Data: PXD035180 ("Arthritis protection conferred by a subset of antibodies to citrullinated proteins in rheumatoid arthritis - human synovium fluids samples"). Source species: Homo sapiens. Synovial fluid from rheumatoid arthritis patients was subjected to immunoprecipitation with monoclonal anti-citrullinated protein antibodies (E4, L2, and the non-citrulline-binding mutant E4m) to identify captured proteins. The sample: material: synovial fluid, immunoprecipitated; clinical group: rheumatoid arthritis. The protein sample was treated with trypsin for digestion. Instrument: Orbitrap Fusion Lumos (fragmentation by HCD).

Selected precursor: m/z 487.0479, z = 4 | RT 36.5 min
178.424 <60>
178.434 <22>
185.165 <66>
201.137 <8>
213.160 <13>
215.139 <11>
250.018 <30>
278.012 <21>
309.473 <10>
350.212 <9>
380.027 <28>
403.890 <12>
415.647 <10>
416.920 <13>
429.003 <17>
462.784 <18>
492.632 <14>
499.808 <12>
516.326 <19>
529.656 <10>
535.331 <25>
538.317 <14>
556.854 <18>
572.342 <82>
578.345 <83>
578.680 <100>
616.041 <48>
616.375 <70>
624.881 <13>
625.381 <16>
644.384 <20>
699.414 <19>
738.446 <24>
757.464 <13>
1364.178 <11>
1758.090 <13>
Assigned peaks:
516.326: y4
644.384: y5
757.464: y6
499.808: y8²⁺
624.881: y10²⁺
416.920: y10³⁺
738.446: y12²⁺
492.632: y12³⁺
535.331: y13³⁺
578.345: y14³⁺
616.041: y15³⁺
213.160: b2
538.317: b9²⁺
185.165: a2
578.680: y14³⁺ isotope
616.375: y15³⁺ isotope
625.381: y10²⁺ isotope
Best match: VIEKVQHIQLLQKNVR
Chance of being right: 0.99
Intensity explained: 58%
Backbone bonds with an ion: 10 of 15
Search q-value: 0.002
Organism: Homo sapiens
Neutral mass: 1944.162 Da
Residues the ladder does not order: V5-Q6, H7-I8, K13-R16